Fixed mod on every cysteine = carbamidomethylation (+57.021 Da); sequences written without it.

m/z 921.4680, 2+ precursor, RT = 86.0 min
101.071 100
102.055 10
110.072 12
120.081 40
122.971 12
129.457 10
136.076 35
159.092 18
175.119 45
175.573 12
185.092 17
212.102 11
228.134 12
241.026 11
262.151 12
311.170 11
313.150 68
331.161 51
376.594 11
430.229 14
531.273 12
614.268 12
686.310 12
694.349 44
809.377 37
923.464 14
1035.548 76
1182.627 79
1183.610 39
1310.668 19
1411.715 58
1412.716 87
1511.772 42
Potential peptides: {"TTQVTQ[+0.9840]FILDNYIER": "40%"}
Precursor neutral mass: 1840.921 Da
Peak assignments:
101.071: imm Q
102.055: imm E
120.081: imm F
136.076: imm Y
175.119: y1
185.092: b2-H2O
228.134: internal-QV
313.150: b3-H2O
331.161: b3
430.229: b4
531.273: b5
694.349: y5
809.377: y6
1035.548: y8
1412.716: y11
1511.772: y12

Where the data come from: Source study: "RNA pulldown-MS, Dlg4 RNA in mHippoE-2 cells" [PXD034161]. Sample source (organism): Mus musculus. Cleaved with trypsin. The instrument in this experiment was Q Exactive HF.